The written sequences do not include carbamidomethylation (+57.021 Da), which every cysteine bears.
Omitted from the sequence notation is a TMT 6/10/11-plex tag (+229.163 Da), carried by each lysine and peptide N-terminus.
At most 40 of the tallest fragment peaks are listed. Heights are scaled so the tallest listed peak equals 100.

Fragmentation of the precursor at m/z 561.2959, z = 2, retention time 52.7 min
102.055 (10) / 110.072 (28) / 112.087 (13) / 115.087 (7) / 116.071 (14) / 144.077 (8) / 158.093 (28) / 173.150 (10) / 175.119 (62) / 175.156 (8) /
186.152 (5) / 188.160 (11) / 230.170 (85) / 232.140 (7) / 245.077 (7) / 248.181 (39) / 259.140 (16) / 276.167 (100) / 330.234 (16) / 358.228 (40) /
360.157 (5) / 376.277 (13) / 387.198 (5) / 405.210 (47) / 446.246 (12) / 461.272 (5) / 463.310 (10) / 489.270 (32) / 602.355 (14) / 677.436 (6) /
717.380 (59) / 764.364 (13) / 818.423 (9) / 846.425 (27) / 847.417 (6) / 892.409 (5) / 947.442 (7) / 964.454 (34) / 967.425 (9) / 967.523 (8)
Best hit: QMLDETR
P(correct): 0.99
PTMs: only the fixed ones
Chemical formula: C43[13C]4H81N12[15N]O16S
Bonds covered: 6 of 6
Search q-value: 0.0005
Protein: Complement factor B (CFB, A0ABI7YSR0)
Precursor neutral mass: 1120.577 Da
Assignments: 102.055: immonium E, 112.087: immonium R-NH3, 158.093: y1-NH3, 175.119: y1, 230.170: cleaved tag, 245.077: DE internal, 259.140: y2-NH3, 276.167: y2, 330.234: a1, 358.228: b1, 360.157: MLD internal, 387.198: y3-H2O, 405.210: y3, 461.272: a2, 489.270: b2, 602.355: b3, 717.380: b4, 764.364: y6, 846.425: b5

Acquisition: The biological source of the sample is Felis catus. Recorded for this sample: material: serum. The peptides come from proteins digested with trypsin. Mass spectrometer used: Q Exactive.